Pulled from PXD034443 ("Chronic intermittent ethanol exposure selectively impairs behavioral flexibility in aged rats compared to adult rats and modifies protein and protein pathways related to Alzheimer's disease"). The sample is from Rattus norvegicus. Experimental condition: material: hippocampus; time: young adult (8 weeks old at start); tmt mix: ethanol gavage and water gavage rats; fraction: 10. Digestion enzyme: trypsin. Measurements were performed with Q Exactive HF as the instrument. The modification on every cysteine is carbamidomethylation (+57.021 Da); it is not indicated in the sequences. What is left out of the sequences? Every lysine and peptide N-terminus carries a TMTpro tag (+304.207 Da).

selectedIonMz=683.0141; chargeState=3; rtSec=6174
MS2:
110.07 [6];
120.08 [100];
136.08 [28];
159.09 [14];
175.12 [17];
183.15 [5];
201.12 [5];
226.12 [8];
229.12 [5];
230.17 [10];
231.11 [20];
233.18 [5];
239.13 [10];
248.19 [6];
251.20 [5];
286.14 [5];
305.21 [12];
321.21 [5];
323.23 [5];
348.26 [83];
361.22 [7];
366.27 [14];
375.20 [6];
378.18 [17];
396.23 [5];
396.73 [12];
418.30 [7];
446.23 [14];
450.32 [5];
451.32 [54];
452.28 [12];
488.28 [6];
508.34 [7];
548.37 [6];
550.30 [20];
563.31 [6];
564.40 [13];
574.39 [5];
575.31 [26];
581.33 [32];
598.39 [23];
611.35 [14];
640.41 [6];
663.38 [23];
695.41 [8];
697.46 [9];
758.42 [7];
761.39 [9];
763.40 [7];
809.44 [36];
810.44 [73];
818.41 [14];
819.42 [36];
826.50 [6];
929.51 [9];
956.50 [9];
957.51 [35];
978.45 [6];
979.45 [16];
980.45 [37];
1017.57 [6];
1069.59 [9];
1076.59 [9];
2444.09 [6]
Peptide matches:
1) FEIDFLCGWSLAER	99%
Modifications: only the fixed ones
Elemental formula: C88[13C]7H140N20[15N]2O26S
Calculated mass: 2046.0205 Da
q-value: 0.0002
Protein match: 1-acyl-sn-glycerol-3-phosphate acyltransferase delta (Agpat4, Q924S1)
Measured neutral mass: 2046.020 Da
Stretches of unproven order: I3-D4, A12-E13
Fragment annotation:
| m/z | ion |
|---|---|
| 175.12 | y1 |
| 375.20 | y3 |
| 488.28 | y4 |
| 575.31 | y5 |
| 761.39 | y6 |
| 818.41 | y7 |
| 978.45 | y8 |
| 452.28 | b1 |
| 581.33 | b2 |
| 809.44 | b4 |
| 956.50 | b5 |
| 1069.59 | b6 |
| 563.31 | b2-H2O |
| 120.08 | Imm-F |
| 159.09 | Imm-W |
| 305.21 | whole tag |